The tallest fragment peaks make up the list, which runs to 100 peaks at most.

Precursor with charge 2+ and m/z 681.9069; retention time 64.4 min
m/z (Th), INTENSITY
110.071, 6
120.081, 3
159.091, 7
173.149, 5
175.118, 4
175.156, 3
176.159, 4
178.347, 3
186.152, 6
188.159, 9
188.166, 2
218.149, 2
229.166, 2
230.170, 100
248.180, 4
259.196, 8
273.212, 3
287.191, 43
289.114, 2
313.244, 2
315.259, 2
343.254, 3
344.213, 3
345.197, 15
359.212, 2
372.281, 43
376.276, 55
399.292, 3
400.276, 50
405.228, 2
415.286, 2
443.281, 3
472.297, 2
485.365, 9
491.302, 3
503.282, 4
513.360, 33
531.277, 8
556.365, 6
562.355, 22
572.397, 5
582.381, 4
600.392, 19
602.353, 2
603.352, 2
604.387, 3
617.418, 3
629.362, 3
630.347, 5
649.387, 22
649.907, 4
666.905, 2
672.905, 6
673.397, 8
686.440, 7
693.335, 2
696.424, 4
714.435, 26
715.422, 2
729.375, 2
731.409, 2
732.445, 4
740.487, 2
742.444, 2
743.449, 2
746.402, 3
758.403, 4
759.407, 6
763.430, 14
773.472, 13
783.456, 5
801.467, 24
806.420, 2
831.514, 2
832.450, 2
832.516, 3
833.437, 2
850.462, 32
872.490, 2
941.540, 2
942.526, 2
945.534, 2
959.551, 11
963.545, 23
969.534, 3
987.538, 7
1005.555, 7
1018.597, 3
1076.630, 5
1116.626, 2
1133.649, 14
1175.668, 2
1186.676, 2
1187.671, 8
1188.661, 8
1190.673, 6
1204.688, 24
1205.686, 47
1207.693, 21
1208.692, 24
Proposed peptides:
1. [TMT6plex]-GILSNSWK[TMT6plex], almost certain
Chemical formula: C57[13C]8H105N13[15N]2O16; Cleavages seen: 7 of 7; Order not fixed by the main ion series: none
Marked peaks: 230.170: whole tag, 376.276: y1, 400.276: b2, 372.281: a2, 287.191: b1, 513.360: b3, 850.462: y5, 714.435: b5, 801.467: b6, 963.545: y6, 562.355: y2, 649.387: y3, 600.392: b4, 763.430: y4, 773.472: a6, 959.551: a7, 485.365: a3, 673.397: parent-NH3^2, 259.196: a1, 159.091: imm. W, 987.538: b7, 686.440: a5, 672.905: parent-H2O^2, 783.456: b6-H2O, 1076.630: y7, 572.397: a4, 696.424: b5-H2O, 582.381: b4-H2O, 746.402: y4-NH3, 969.534: b7-H2O, 832.450: y5-H2O, 945.534: y6-H2O, 833.437: y5-NH3, 289.114: int SNS

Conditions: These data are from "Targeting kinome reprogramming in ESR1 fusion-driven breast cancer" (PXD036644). Species in the dataset: Homo sapiens and Mus musculus. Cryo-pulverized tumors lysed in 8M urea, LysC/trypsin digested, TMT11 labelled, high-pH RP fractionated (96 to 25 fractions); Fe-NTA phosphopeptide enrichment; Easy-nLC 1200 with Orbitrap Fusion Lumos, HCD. The sample: material: patient-derived xenograft tumor; clinical group: ER-positive breast cancer; fraction: 04. The proteins were cleaved with trypsin. Fragmentation | HCD.